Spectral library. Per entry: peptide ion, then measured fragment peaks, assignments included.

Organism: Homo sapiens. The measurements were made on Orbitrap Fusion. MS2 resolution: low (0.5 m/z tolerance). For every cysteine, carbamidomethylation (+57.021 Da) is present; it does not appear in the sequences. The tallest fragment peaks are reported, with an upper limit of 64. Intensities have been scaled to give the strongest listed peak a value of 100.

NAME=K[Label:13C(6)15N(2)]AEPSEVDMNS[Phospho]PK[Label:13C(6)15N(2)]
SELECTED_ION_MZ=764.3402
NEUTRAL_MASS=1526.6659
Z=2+
#ProductMz;Height (%);Annotation
129.2;20;
137.1;85;y1-18
155.1;20;y1
185.1;11;
190.2;21;b2-18
201.2;13;
208.2;20;b2
209.1;14;
217.1;11;
219.1;28;
226.1;20;
227.1;14;
234.2;14;y2-18
252.1;52;y2
301.2;12;
319.2;59;b3-18
321.2;13;y3-98
337.3;58;b3
435.3;14;y4-98
528.3;12;
533.4;15;
547.4;17;
566.3;19;y5-98
596.4;13;y10(2+)
664.4;22;y5
681.4;20;y6-98
706.5;29;
711.7;12;
715.2;100;precursor-98(2+)
715.9;85;
724.5;21;
740.3;12;
741.4;14;
742.3;13;
743.5;15;
745.8;26;
746.6;13;
749.4;11;b7
752.2;11;
755.5;27;precursor-18(2+)
757.7;12;
773.3;11;
779.3;21;y6
780.4;22;y7-98
842.3;15;
864.5;16;b8
878.3;21;y7
886.0;11;
892.5;14;
996.4;15;y9-98
1066.5;14;
1067.6;11;
1075.5;14;
1093.5;91;y10-98
1094.5;57;y9
1095.4;13;y9 M+1
1111.5;11;
1178.5;23;b11-98
1191.5;54;y10
1192.5;29;y10 M+1
1222.5;18;y11-98
1293.6;20;y12-98
1294.5;15;y12-98 M+1
1391.6;12;y12
Match confidence: 0.99

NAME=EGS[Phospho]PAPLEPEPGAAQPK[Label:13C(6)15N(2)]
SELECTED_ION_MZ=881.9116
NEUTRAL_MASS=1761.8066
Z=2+
#ProductMz;Height (%);Annotation
175.1;10;
183.1;14;
185.1;17;
211.2;23;
221.1;9;
226.2;9;
227.1;11;
238.1;23;
240.2;10;
252.1;28;y2
298.2;15;
307.1;10;
335.1;35;
336.0;13;
340.2;35;
353.2;12;b4-98
354.1;11;
378.1;9;
379.1;17;
380.2;13;
383.1;9;
396.1;10;
424.1;19;b5-98
425.2;24;
466.2;10;
476.1;13;
504.1;13;b5-18
505.2;9;
522.1;9;b5
621.2;27;
622.1;11;
634.2;15;b7-98
651.3;19;
652.2;15;
676.4;57;y7
677.4;20;y7 M+1
708.6;9;
709.3;14;
762.3;8;
763.4;11;
764.5;10;
833.2;10;
834.0;33;
842.7;10;
845.4;11;
850.1;12;
855.6;11;
864.4;17;
865.3;10;
902.4;100;y9
903.4;53;y9 M+1
904.4;16;
974.4;9;
983.4;16;
990.6;15;
1013.5;10;
1031.5;23;y10
1032.5;12;y10 M+1
1223.6;12;y12-18 or b12-18
1241.6;74;y12
1242.6;47;y12 M+1
1243.6;18;
1279.5;29;
1280.5;21;
Match confidence: 0.99